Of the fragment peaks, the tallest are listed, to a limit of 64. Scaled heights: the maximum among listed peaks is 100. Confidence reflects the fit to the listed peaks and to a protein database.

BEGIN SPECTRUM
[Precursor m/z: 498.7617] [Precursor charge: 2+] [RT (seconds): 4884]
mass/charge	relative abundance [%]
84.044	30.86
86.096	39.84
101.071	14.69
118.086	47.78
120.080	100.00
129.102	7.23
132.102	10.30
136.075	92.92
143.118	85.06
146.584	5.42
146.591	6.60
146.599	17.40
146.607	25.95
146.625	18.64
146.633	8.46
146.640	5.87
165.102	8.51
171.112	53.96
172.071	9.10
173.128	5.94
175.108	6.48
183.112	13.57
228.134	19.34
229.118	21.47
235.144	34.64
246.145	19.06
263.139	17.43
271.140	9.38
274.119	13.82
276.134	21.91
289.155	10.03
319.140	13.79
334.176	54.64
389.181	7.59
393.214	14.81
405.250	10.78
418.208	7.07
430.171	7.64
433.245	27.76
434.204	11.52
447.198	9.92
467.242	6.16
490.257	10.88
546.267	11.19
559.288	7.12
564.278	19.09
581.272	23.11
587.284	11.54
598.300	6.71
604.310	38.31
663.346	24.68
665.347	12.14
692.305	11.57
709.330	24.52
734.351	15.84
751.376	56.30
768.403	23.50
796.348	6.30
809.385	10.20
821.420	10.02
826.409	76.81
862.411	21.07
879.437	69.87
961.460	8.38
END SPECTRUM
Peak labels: {"immonium F": 120.080, "immonium Y": 136.075, "a2": 143.118, "y7": 826.409, "b8": 879.437, "b7": 751.376, "b3": 334.176, "b2": 171.112, "y1": 118.086, "b6": 604.310, "internal VY-CO": 235.144, "immonium Q-NH3": 84.044, "b4": 433.245, "y6": 663.346, "internal FQ": 276.134, "y2-NH3": 229.118, "b8-NH3": 862.411, "y2-H2O": 228.134, "y5": 564.278, "y2": 246.145, "internal VY": 263.139, "b7-NH3": 734.351, "y3": 393.214, "immonium Q": 101.071, "internal GNF": 319.140, "b6-NH3": 587.284, "internal YVGN": 434.204, "a4": 405.250, "y7-NH3": 809.385, "internal GNFQ": 447.198, "internal VGN": 271.140, "internal GN": 172.071, "internal VGNF": 418.208}
Match: AVYVGNFQV, probability 99%
Molecular formula: C47H69N11O13
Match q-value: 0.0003
Protein: Protein LRATD2 (LRATD2, Q96KN1)
Position in protein: 134-142
Taxon: Homo sapiens
Neutral mass: 995.509 Da
Residues the ladder does not order: A1-V2, G5-N6

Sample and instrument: The biological material was derived from Homo sapiens. Sample details: run type: fraction series; strain: SK-N-MC expressing HLA-A*02:01; material: cells; health: Ewing sarcoma; treatment: untreated; extract: HLA class I peptides (bb7.2 immunoprecipitation); fraction: 3. No protease was used to prepare these peptides. The instrument was Orbitrap Fusion.